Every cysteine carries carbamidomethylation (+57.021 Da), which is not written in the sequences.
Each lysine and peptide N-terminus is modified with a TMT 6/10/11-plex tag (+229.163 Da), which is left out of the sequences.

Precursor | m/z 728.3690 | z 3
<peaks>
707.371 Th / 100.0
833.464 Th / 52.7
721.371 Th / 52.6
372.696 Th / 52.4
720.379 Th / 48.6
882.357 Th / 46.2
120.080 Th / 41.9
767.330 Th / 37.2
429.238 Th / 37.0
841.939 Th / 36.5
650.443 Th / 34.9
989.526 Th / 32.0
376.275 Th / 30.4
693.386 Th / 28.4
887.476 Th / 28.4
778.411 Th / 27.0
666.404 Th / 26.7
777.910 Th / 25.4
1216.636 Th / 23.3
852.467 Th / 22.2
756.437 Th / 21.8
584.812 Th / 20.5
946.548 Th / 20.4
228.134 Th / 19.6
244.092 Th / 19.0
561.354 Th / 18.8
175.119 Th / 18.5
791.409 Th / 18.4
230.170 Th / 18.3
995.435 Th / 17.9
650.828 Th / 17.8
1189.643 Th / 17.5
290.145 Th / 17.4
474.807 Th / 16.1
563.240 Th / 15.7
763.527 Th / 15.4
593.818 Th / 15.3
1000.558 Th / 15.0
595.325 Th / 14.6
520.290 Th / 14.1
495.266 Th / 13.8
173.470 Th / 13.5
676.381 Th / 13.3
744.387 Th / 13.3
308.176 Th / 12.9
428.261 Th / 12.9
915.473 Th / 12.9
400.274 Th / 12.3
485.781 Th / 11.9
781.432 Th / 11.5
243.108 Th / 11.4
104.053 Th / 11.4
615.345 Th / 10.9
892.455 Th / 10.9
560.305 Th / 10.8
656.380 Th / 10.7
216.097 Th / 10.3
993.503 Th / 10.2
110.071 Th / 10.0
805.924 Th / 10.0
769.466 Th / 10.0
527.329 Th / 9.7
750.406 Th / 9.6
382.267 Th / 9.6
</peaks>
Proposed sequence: TM(ox)LELLNQLDGFASDDR
Confidence: high
Competing matches: n/a
Modifications: oxidation on M2 | Formula: C90[13C]4H152N23[15N]O33S | Calculated monoisotopic mass: 2182.0779 Da | Error: +3.3 ppm | Matched intensity: 26% | Cleavages seen: 9 of 16 | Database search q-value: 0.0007 | Measured neutral mass: 2182.085 Da | Order not shown by the fragments: T1-E4, N7-Q8, G11-F12, A13-D15
Explained peaks: {"104.05": "immonium M", "120.08": "immonium F", "175.12": "y1", "230.17": "intact tag", "290.15": "y2", "563.24": "y5", "656.38": "b4-CH4SO", "720.38": "b4", "767.33": "y7", "769.47": "b5-CH4SO", "833.46": "b5", "882.36": "y8", "946.55": "b6", "995.44": "y9"}

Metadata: In terms of species, the sample is from Thermochaetoides thermophila. Experimental condition: strain: CGMCC 3.17990; material: mycelium; medium: CCM medium; time: 3 days growth; temperature: 30, 50 and 55 °C mixed in one TMT set; fraction: 3. The proteins underwent trypsin digestion. Fragmentation by HCD; spectra measured on Q Exactive Plus.